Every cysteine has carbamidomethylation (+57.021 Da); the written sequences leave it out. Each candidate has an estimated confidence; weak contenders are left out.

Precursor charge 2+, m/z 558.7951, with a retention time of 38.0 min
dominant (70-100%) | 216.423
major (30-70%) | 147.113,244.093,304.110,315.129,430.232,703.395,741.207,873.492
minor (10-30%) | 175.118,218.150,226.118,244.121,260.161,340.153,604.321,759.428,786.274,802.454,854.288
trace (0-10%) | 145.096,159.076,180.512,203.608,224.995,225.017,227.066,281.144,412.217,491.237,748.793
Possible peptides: {"DQAVVLMNAR": "99%"}
PTMs: none; Chemical formula: C46H81N15O15S; Theoretical neutral mass: 1115.5757 Da; Precursor mass error: -0.1 ppm; Share of listed intensity explained: 37%; Backbone bonds with an ion: 6 of 9; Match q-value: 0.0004; Protein match: Utrophin (UTRN, A0AAA9TJR2); Residues: 1714-1723; Taxon: Bos taurus; Precursor neutral mass: 1115.576 Da
Ions assigned: 244.09 (b2); 703.40 (y6); 315.13 (b3); 873.49 (y8); 175.12 (y1); 604.32 (y5); 802.45 (y7); 491.24 (y4); 227.07 (b2-NH3)

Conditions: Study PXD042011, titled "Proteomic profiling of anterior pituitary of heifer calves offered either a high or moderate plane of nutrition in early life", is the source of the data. This sample is of Bos taurus origin. Recorded for this sample: material: anterior pituitary; time: 21 weeks of age. Protease: trypsin. Fragmentation: HCD; instrument: Q Exactive HF.